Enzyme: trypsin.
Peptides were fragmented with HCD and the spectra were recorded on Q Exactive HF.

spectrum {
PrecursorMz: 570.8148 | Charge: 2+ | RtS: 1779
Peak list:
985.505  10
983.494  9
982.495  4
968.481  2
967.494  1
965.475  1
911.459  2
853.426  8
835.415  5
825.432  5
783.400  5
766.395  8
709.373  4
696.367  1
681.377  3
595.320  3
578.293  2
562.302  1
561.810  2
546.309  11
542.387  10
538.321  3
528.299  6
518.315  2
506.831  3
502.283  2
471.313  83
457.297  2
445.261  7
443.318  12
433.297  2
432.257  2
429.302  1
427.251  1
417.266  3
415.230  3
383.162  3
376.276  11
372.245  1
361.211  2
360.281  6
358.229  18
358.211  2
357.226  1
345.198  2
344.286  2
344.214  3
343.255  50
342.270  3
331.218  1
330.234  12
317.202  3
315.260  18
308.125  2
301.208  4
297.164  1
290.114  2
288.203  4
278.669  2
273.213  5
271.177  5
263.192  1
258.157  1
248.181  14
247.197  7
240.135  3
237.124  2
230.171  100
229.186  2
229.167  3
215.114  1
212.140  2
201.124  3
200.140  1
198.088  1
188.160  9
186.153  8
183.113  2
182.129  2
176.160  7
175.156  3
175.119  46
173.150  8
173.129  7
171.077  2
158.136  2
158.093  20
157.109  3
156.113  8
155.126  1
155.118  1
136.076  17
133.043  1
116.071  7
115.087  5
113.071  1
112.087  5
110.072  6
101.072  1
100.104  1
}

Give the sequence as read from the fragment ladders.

Neutral precursor mass: 1139.615 Da, from m/z 570.8148 at charge 2+.

The y series is read from the C-terminus and starts from water plus a proton (19.018):
y1 175.119: +156.101 = R
y2 288.203: +113.084 = L/I
y4 432.257: +144.054 = a gap that fits G + S (order open)
y5 595.320: +163.063 = Y
y6 696.367: +101.047 = T
y7 783.400: +87.033 = S
Gap between the last y ion and the whole peptide (MH+): 357.22 = Q with the terminal +229.16

With a proton (1.007) as the starting point, the b ladder from the N-terminus reads:
b1 358.229: +357.222 = Q with the terminal +229.16
b2 445.261: +87.032 = S
b3 546.309: +101.048 = T
b4 709.373: +163.064 = Y
b5 766.395: +57.022 = G
b6 853.426: +87.031 = S
The whole peptide (MH+ - H2O) lies 269.19 above the last b ion, matching a gap that fits L/I + R (order open)

[TMT6plex]-QSTYGSLR is the matched peptide, and its calculated mass is 1139.614 Da. The masses do not tell L from I, so that choice is not read from the ladders.

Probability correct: 0.99
Assignments: 175.119 y1, 288.203 y2, 432.257 y4, 595.320 y5, 696.367 y6, 783.400 y7, 358.229 b1, 445.261 b2, 546.309 b3, 709.373 b4, 766.395 b5, 853.426 b6, 157.109 y1-H2O, 158.093 y1-NH3, 271.177 y2-NH3, 357.226 y3-H2O, 358.211 y3-NH3, 415.230 y4-NH3, 578.293 y5-NH3, 427.251 b2-H2O, 528.299 b3-H2O, 835.415 b6-H2O, 330.234 a1, 417.266 a2, 518.315 a3, 681.377 a4, 825.432 a6, 561.810 prec-H2O^2, 562.302 prec-NH3^2, 290.114 internal-YGS-H2O, 308.125 internal-YGS, 101.072 immonium Q, 112.087 immonium R-NH3, 136.076 immonium Y, 230.171 whole tag